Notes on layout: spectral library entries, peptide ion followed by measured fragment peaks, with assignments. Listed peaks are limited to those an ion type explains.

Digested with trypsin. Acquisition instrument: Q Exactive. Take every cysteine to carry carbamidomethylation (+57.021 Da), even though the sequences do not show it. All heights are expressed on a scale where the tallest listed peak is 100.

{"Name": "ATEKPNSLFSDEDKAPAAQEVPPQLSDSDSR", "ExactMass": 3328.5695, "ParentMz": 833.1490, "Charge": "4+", "mz": [1101.52,1004.47,262.15,779.35,2129.99,1801.86,1633.77,666.27,907.41,464.21,1872.90,988.51,841.44,890.39,497.24,1083.51,656.32,1190.57,368.19,1434.65,728.36,1000.98], "int": [100,24,13,7,7,6,5,4,4,4,4,3,3,3,2,2,2,2,2,1,1,1], "annotation": ["y10","y9","y2","y7","b20","b17","b15","y6","y8","y4","b18","b9","b8","y8-NH3","int PAAQE","y10-H2O","y12-H2O^2","b11","int PAAQ","b13","b7","b19^2"]}
Confidence in the match: confident, 99%

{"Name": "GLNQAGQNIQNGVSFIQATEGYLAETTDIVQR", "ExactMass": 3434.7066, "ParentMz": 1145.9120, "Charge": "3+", "mz": [1032.53,1365.70,961.49,832.45,1595.79,515.33,1494.74,1666.82,402.25,1308.68,731.41,630.36,896.46,484.25,879.43,303.18,943.48,1007.49,1795.89,243.11,1277.63,1014.52,467.23,669.33,1294.64,1024.51,652.31,1794.88,766.35,413.21,783.38,1138.55,1121.53,288.12,1364.66,1577.77,524.25,541.27,651.32,385.22,348.19], "int": [100,83,57,43,38,32,31,24,21,20,18,14,13,10,10,10,8,6,6,6,6,6,5,5,5,5,5,5,5,4,4,4,3,3,3,3,2,2,2,2,2], "annotation": ["y9","y12","y8","y7","y14","y4","y13","y15","y3","y11","y6","y5","b9","b5","b9-NH3","y2","y8-H2O","b10-NH3","y16 iso1","int NQ","b13-NH3","y9-H2O","b5-NH3","b7","b13","b10","b7-NH3","y16","b8-NH3","b4","b8","b11","b11-NH3","int TEG","b14-NH3","y14-H2O","b6-NH3","b6","b7-H2O","y3-NH3","int SFI"]}
Confidence in the match: confident, 99%

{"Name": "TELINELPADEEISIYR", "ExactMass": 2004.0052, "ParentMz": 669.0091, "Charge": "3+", "mz": [1192.59,538.30,891.46,651.38,1024.49,1095.54,780.43,596.79,231.10,344.18,909.47,700.35,542.21,284.12], "int": [100,74,55,52,50,31,26,24,24,21,21,20,12,10], "annotation": ["y10","y4","y7-H2O","y5","y8","y9","y6","y10^2","b2","b3","y7","b6","int PADEE","int PAD"]}
Confidence in the match: confident, 99%

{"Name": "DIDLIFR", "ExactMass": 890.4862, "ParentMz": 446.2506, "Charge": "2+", "mz": [201.12,663.38,86.10,548.36,435.27,229.12,305.16,175.12,322.19,344.15,120.08,342.20,88.04,158.09,418.24,646.36,261.16,645.37], "int": [100,80,34,32,15,15,15,14,6,6,4,3,3,3,2,2,1,1], "annotation": ["a2","y5","immonium L/I","y4","y3","b2","y2-NH3","y1","y2","b3","immonium F","int IDL","a1","y1-NH3","y3-NH3","y5-NH3","int IF","y5-H2O"]}
Confidence in the match: confident, 98%

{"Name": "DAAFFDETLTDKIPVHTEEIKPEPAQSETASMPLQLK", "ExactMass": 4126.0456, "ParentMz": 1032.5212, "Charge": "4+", "mz": [2660.35,3722.89,598.39,1726.86,1204.62,1500.78,3575.81,988.55,816.47,3704.86,339.20,1854.98,2327.18,887.51,405.18,1117.60,806.41,2642.34,1467.70,2160.01,693.32,729.43,410.17,297.16,1128.55,3331.77,879.35,377.18,388.26,458.26,1564.75,3380.65,552.25,370.25,371.23,1137.06], "int": [100,75,64,63,49,42,41,40,29,21,21,20,20,20,20,20,18,18,17,14,13,10,9,8,7,7,7,7,6,6,6,6,6,5,5,5], "annotation": ["y24","y33","y5","y16","y11","y14","y32","y9","y7","y33-H2O","int PLQ","y17","y21","y8","b4","y10","y15-H2O^2","y24-H2O","b13","b19","int PVHTEE","y6","int FFD","int PAQ","b20-NH3^2","y30","b8-H2O","a4","y3","int LTDK","b14","b31-H2O","b5","y3-H2O","y3-NH3","b20^2"]}
Confidence in the match: confident, 99%